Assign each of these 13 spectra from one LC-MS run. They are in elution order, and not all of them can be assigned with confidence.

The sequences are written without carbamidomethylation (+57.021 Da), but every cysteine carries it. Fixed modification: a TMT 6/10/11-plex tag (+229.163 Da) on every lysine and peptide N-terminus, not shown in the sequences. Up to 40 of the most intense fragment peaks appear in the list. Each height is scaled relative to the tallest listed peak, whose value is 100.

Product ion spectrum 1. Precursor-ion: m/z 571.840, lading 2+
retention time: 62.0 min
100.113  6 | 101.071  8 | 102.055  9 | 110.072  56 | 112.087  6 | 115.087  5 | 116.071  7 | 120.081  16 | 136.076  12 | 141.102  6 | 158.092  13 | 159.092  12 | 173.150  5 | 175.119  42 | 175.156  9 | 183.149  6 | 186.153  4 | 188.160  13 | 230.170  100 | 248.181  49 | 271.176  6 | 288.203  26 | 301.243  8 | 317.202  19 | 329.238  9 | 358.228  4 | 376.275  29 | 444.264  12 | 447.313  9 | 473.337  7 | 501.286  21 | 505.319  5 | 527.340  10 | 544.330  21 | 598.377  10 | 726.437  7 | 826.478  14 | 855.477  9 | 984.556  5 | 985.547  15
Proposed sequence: SPLAQELR - 99%
Mods: only the fixed ones
Explained intensity: 44%
Organism: Bos taurus
Annotated peaks:
whole tag: 230.170
y1: 175.119
y2: 288.203
b1: 317.202
y7: 826.478
y1-NH3: 158.092
b3: 527.340
b4: 598.377
b6: 855.477
immonium E: 102.055
immonium Q: 101.071
b5: 726.437
immonium R-NH3: 112.087
y2-NH3: 271.176

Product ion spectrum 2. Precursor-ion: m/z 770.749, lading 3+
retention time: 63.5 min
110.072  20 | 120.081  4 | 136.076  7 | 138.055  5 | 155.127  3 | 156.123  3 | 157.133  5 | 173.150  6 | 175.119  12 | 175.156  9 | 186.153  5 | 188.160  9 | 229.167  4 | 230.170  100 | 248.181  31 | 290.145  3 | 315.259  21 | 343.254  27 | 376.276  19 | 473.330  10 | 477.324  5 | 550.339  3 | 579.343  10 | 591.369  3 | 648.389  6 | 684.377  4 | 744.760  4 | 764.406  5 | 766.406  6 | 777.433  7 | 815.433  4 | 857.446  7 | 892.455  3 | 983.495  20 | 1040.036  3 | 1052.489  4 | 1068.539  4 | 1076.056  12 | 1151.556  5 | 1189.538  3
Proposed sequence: LPMNKDVCDEGNTK with an M+2 precursor - 99%
Mods: only the fixed ones
Explained intensity: 58%
Annotated peaks:
whole tag: 230.170
b1: 343.254
a1: 315.259
y13++: 983.495
y1: 376.276
b6++: 579.343
y5: 777.433
y4: 648.389
b9++: 766.406
prec-NH3+++: 764.406
y2: 477.324
y8: 1151.556
internal PMNKD: 815.433
y7: 1052.489
y6: 892.455
y3: 591.369

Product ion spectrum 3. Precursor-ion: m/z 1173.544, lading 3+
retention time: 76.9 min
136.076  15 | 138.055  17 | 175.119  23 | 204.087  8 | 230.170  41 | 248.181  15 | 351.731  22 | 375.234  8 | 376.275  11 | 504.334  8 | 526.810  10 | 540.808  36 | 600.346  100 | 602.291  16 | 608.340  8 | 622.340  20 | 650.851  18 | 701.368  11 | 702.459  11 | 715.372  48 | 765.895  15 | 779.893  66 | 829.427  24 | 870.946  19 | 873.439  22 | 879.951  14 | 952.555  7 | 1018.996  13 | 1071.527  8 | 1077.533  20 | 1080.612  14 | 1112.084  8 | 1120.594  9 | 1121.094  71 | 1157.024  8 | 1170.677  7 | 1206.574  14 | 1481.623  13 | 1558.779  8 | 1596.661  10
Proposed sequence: KDSYQYGEEVTYDCDEGFGTDGPASIR with an M+1 precursor - 99%
Mods: only the fixed ones
Explained intensity: 72%
Organism: Bos taurus
Annotated peaks:
y6: 600.346
b9++: 779.893
y7: 715.372
whole tag: 230.170
b5++: 540.808
b10++: 829.427
y1: 175.119
b2++: 351.731
y9: 873.439
b6++: 622.340
y11: 1077.533
b11-H2O++: 870.946
b7++: 650.851
immonium Y: 136.076
y12: 1206.574
b11++: 879.951
b5: 1080.612
b13++: 1018.996
y14: 1481.623
b2: 702.459
y15: 1596.661
b9: 1558.779
y3: 375.234
b4: 952.555

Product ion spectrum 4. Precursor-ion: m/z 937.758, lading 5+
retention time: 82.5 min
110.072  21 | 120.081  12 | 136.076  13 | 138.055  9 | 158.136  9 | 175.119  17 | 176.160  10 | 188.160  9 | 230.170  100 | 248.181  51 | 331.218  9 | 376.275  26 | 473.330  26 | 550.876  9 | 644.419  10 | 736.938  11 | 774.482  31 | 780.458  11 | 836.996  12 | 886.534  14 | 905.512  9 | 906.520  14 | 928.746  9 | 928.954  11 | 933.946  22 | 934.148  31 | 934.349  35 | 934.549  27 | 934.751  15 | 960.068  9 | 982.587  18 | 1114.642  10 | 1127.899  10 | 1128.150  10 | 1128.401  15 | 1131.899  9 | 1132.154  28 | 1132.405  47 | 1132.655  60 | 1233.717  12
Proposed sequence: TTVLVKNEESLVFVQTDKPIYKPEQTVKFR with an M+2 precursor - 90%
Mods: only the fixed ones
Explained intensity: 50%
Organism: Bos taurus
Annotated peaks:
whole tag: 230.170
prec-NH3^5 2nd isotope: 934.349
y13+++: 774.482
prec-NH3^5 isotope: 934.148
prec-NH3^5 3rd isotope: 934.549
prec-NH3^5: 933.946
y12++: 982.587
y1: 175.119
b12++: 886.534
immonium Y: 136.076
immonium F: 120.081
b11++: 836.996
y8: 1233.717
b10++: 780.458
b9++: 736.938
b4: 644.419
b6++: 550.876
b13++: 960.068
b1: 331.218

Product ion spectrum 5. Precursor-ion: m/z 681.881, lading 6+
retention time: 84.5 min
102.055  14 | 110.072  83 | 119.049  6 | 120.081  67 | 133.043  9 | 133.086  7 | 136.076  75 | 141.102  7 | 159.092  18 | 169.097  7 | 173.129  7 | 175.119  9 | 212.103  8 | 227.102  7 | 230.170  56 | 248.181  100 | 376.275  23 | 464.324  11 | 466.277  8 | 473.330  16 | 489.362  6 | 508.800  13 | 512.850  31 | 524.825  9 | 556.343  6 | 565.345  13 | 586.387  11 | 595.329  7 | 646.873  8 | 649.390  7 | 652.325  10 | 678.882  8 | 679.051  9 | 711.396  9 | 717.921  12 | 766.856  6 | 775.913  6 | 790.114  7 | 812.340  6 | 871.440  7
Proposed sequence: RTEVLTSLYEEAVKEDNTIHWTRPQKPR with an M+2 precursor - 55%; alternatively RTEVLTSLYEEAVKEDN[Deamidated]TIHWTRPQKPR with an M+1 precursor - 30%
Organism: Bos taurus
Annotated peaks under the best match:
immonium H: 110.072
immonium Y: 136.076
whole tag: 230.170
immonium W: 159.092
immonium E: 102.055
b7++: 508.800
b8++: 565.345
y9++: 717.921
y1: 175.119
b10++: 711.396
b9++: 646.873
y8++: 649.390
y7++: 556.343
b11++: 775.913

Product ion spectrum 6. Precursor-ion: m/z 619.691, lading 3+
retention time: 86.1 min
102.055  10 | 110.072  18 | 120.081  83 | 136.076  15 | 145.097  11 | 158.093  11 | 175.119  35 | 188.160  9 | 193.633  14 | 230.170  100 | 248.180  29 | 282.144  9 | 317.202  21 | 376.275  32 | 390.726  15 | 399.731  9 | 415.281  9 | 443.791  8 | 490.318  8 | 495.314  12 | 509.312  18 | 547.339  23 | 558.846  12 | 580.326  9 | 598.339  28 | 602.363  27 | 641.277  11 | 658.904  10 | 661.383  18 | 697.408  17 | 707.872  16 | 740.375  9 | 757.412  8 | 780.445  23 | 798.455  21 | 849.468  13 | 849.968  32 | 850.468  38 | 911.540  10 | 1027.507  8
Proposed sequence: LKEGMVSIMSFR with an M+1 precursor - 99%
Mods: only the fixed ones
Explained intensity: 43%
Organism: Bos taurus
Annotated peaks:
whole tag: 230.170
immonium F: 120.081
y1: 175.119
b7++: 602.363
b5++: 509.312
b6++: 558.846
y1-NH3: 158.093
b8++: 658.904
immonium E: 102.055
y6: 740.375
b3++: 415.281
y11++: 757.412
y9: 1027.507
b4++: 443.791

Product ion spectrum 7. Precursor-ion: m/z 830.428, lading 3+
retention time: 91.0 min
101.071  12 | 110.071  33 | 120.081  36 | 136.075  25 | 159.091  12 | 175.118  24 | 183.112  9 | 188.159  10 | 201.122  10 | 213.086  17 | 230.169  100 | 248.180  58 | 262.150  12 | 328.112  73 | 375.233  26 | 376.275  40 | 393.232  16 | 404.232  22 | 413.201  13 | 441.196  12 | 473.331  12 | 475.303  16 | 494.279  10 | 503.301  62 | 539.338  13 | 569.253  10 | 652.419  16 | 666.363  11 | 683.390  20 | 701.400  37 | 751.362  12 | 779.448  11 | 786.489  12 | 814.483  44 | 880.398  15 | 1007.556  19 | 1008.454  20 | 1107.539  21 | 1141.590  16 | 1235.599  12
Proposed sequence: SSVPTLPDDIQVQENFDLSR - 99%
Mods: only the fixed ones
Explained intensity: 64%
Annotated peaks:
whole tag: 230.169
internal PDD: 328.112
b3: 503.301
b6: 814.483
b5: 701.400
immonium F: 120.081
y3: 375.233
y1: 175.118
b2: 404.232
y9: 1107.539
b5-H2O: 683.390
internal PD: 213.086
b9: 1141.590
a3: 475.303
a6: 786.489
y2: 262.150
internal LPDD: 441.196
y10: 1235.599
immonium Q: 101.071
internal LS: 201.122
internal PDDIQ: 569.253
internal LS-H2O: 183.112

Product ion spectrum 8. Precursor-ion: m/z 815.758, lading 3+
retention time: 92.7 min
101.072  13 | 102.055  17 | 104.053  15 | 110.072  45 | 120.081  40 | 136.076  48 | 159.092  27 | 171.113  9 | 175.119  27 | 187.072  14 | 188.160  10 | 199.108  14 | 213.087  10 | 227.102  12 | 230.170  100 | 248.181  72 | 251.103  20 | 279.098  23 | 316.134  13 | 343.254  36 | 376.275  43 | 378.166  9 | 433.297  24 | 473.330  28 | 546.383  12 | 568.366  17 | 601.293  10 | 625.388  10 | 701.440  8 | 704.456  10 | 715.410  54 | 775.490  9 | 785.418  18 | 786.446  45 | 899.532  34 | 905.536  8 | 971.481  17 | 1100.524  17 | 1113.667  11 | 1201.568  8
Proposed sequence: LPQGCGEQ[Deamidated]TMTLLAPTLAASR - 90%
Mods: deamidation on Q8
Explained intensity: 46%
Organism: Bos taurus
Annotated peaks:
whole tag: 230.170
y7: 715.410
y8: 786.446
b1: 343.254
y9: 899.532
y1: 175.119
b5: 785.418
immonium E: 102.055
b8: 1100.524
b3: 568.366
b7: 971.481
immonium M: 104.053
immonium Q: 101.072
y11: 1113.667
b4: 625.388
b9: 1201.568

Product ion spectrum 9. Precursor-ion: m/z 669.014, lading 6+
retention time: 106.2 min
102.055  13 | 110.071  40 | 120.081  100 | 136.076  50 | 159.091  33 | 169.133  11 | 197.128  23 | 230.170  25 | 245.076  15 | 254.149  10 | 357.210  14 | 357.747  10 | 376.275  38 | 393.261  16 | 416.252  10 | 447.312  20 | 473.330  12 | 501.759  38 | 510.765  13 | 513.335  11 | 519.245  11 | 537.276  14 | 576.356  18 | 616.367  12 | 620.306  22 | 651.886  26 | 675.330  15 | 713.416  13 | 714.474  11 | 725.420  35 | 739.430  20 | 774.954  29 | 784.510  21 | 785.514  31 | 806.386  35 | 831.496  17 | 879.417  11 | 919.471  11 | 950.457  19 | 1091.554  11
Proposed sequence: ECVGFGAVQEVPVGLVQPASAILYDYYNPEHK with an M+1 precursor - 20%; alternatively ECVGFGAVQEVPVGLVQPASAILYDYYN[Deamidated]PEHK - 20%; alternatively ECVGFGAVQ[Deamidated]EVPVGLVQPASAILYDYYNPEHK - 10%; alternatively ECVGFGAVQEVPVGLVQ[Deamidated]PASAILYDYYNPEHK - 10%; alternatively another sequence or form - 40%
Annotated peaks under the best match:
immonium F: 120.081
immonium Y: 136.076
immonium H: 110.071
y1: 376.275
whole tag: 230.170
y4: 739.430
b7: 950.457
b4: 675.330
immonium E: 102.055
b2: 519.245
b6: 879.417
y2: 513.335
internal PVG: 254.149

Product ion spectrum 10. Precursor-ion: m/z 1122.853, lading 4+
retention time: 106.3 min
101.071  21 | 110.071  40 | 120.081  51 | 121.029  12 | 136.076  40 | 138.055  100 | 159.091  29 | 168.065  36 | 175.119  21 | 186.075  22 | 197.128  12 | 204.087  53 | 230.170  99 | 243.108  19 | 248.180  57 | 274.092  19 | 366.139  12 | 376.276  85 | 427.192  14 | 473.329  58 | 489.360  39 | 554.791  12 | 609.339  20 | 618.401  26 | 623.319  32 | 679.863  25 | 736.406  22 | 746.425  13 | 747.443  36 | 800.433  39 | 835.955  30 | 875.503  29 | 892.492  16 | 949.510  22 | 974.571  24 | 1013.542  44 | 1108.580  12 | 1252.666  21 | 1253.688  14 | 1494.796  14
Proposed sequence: EIHHSFQHLLQALNQPSNQLQLSVGNAMFVQEELK with an M+2 precursor - 90%; alternatively EIHHSFQHLLQALNQPSN[Deamidated]QLQLSVGNAMFVQEELK with an M+1 precursor - 5%
Mods: only the fixed ones
Explained intensity: 61%
Annotated peaks under the best match:
whole tag: 230.170
y1: 376.276
immonium F: 120.081
b15++: 1013.542
immonium H: 110.071
b11++: 800.433
y2: 489.360
y4: 747.443
b8++: 623.319
b12++: 835.955
y5: 875.503
y3: 618.401
b9++: 679.863
y6: 974.571
b10++: 736.406
b14++: 949.510
immonium Q: 101.071
y8: 1252.666
internal NQ: 243.108
b13++: 892.492
internal NQPS: 427.192
y11: 1494.796
b4: 746.425
b7++: 554.791
b7: 1108.580

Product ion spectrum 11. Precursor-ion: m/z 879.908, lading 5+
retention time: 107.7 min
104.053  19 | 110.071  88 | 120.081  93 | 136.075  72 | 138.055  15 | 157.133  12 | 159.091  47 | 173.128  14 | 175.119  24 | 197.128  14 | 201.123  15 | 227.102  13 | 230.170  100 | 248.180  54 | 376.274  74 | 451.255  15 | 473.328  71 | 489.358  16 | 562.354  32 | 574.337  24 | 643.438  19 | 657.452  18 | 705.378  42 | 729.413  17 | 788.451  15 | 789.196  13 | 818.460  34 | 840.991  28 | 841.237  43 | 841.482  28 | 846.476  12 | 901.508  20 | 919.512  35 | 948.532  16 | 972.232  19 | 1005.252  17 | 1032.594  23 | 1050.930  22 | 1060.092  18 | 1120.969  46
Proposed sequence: SLSGMLTLPLHVGEKVWLEAKVETEKPEQAR with an M+3 precursor - 75%; alternatively SLSGMLTLPLHVGEKVWLEAKVETEKPEQ[Deamidated]AR with an M+2 precursor - 10%
Organism: Bos taurus
Annotated peaks under the best match:
whole tag: 230.170
immonium H: 110.071
immonium W: 159.091
y23+++: 1120.969
b5: 705.378
b7: 919.512
b6: 818.460
b4: 574.337
y1: 175.119
b8: 1032.594
y21+++: 1050.930
b7-H2O: 901.508
immonium M: 104.053
y19+++: 972.232
y20+++: 1005.252

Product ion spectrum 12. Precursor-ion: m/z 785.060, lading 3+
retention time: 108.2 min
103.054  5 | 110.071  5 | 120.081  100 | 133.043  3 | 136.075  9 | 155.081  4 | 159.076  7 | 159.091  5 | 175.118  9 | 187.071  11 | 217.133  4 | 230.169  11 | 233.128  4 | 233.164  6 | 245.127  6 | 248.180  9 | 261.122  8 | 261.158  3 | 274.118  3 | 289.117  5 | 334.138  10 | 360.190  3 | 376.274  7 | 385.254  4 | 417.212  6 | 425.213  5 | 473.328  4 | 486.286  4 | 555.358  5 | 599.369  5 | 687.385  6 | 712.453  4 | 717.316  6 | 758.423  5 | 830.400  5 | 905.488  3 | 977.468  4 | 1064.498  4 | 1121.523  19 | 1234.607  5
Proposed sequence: TLQDAFCVFEENN[Deamidated]GLPLR - 65%; alternatively TLQDAFCVFEEN[Deamidated]NGLPLR - 5%; alternatively another sequence or form - 30%
Annotated peaks under the best match:
immonium F: 120.081
whole tag: 230.169
internal DAF: 334.138
y1: 175.118
b4: 687.385
b5: 758.423
y5: 555.358
y3: 385.254
immonium C(cam): 133.043
b6: 905.488

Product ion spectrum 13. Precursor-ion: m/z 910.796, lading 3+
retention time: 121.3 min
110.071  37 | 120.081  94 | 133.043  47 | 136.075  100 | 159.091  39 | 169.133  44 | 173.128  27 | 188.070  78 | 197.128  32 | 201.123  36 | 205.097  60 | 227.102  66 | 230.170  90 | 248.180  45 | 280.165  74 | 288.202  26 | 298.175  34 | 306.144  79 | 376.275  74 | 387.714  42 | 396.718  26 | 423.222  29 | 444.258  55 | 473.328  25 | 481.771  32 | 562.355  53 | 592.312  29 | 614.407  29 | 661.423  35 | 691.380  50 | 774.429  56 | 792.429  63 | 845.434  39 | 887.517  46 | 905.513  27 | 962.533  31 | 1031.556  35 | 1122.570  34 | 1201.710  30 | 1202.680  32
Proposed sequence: SSSTVTLGCLVSSYMPEPVTVTW - 90%
Mods: only the fixed ones
Explained intensity: 42%
Annotated peaks:
immonium Y: 136.075
whole tag: 230.170
y2: 306.144
internal PVT-H2O: 280.165
b6: 792.429
y1: 205.097
b5: 691.380
immonium C(cam): 133.043
immonium W: 159.091
internal PVT: 298.175
b9: 1122.570
b8: 962.533
b4: 592.312
internal PEPV: 423.222
b7: 905.513

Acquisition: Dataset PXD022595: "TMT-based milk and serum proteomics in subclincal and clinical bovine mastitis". The sample material stems from Bos taurus. Sample details: material: serum. The proteins underwent trypsin digestion. The peptides were measured on Q Exactive.